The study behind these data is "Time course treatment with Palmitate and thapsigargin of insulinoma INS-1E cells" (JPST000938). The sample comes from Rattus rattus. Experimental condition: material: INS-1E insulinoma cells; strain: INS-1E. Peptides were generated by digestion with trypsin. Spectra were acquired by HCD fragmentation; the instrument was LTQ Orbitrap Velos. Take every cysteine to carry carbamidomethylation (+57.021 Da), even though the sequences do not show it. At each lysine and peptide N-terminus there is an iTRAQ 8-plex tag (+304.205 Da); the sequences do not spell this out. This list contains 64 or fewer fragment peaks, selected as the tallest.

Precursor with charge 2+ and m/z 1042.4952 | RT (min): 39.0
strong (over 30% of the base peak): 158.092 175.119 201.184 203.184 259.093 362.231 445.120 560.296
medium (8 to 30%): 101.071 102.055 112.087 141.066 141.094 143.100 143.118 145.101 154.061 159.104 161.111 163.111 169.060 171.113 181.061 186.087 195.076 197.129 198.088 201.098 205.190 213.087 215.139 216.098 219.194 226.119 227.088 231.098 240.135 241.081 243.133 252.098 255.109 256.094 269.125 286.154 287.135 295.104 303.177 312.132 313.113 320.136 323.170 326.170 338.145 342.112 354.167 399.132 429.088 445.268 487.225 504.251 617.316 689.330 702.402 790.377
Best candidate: GM[Oxidation]DGIEELETGQGGSQR 90%
Chemical formula: C76[13C]7H138N25[15N]O34S; Calculated mass: 2082.9795 Da; Precursor error: -1.7 ppm; Share of listed intensity explained: 33%; Backbone bonds with an ion: 6 of 16; Order not fixed by the main ion series: M2-E9, G11-Q12, G13-S15
Peaks accounted for:
101.071,Q immonium
102.055,E immonium
112.087,R-NH3 immonium
158.092,y1-NH3
175.119,y1
269.125,internal-TGQ-H2O
286.154,y2-NH3
287.135,internal-TGQ
303.177,y2
362.231,b1
445.268,b2-CH4SO
487.225,y5-NH3
504.251,y5
560.296,b3-CH4SO
617.316,b4-CH4SO
689.330,y7
790.377,y8